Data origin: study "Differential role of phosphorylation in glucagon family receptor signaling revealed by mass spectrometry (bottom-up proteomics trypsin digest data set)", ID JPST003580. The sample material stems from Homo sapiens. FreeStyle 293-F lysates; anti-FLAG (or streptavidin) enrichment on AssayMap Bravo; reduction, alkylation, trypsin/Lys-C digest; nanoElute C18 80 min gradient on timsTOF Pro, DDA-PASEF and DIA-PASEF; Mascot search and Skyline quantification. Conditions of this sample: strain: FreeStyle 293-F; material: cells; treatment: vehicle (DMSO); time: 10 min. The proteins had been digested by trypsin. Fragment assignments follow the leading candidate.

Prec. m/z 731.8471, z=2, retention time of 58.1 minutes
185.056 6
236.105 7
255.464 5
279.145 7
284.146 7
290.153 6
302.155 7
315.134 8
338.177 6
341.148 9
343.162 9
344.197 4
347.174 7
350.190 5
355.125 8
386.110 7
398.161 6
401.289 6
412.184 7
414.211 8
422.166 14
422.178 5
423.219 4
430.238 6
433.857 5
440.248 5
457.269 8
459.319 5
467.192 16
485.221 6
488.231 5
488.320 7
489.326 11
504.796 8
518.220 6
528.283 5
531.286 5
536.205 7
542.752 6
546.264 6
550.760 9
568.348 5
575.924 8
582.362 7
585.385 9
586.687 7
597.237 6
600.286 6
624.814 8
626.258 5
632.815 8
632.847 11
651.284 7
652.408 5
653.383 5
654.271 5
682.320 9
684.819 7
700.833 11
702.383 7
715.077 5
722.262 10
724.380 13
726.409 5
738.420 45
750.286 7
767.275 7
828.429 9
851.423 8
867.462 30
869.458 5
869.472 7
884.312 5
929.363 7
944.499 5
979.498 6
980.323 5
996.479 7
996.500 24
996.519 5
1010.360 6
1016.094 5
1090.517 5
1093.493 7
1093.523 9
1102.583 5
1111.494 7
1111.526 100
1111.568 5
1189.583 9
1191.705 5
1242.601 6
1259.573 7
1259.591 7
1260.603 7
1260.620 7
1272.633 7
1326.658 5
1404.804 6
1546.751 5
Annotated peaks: 401.29 -> y3 +LLR, 488.32 -> y4 +S, 738.42 -> y6 +SY, 867.46 -> y7 +E, 996.50 -> y8 +E, 1111.53 -> y9 +D, 467.19 -> b3 +(+57.02)-FFD, 1093.52 -> y9-H2O
Top hit: (+57.02)-FFDEESYSLLR
Reliability: more likely than not
Competing matches: nothing close